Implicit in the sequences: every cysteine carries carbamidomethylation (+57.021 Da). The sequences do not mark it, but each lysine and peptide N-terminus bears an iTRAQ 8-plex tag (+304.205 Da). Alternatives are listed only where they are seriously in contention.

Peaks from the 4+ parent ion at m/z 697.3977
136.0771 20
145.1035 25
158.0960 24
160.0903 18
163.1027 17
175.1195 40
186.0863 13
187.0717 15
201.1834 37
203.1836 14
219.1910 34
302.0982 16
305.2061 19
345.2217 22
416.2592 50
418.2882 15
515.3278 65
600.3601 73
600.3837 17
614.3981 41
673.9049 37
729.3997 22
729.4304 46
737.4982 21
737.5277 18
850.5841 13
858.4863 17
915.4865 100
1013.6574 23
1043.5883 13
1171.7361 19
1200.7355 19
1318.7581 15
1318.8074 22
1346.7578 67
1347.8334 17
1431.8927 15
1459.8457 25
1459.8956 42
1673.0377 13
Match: KLYGEFLVNAQGEDVVAGIR, probability 0.99
Modified residues: only the fixed ones | Chemical formula: C112[13C]14H204N32[15N]2O36 | Calculated mass: 2785.5588 Da | Mass error: +1.0 ppm | Share of listed intensity explained: 56% | Cleavages seen: 13 of 19 | Observed mass: 2785.562 Da
Identified fragments: 136.0771 immonium Y, 175.1195 y_1, 186.0863 int. NA, 187.0717 int. GE, 302.0982 int. GED, 345.2217 y_3, 416.2592 y_4, 515.3278 y_5, 600.3601 b_5++, 614.3981 y_6, 673.9049 b_6++, 729.4304 y_7, 737.4982 b_1, 850.5841 b_2, 915.4865 y_9, 1013.6574 b_3, 1459.8956 b_7

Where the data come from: The specimen is from Oryza sativa. The enzyme used for digestion was trypsin.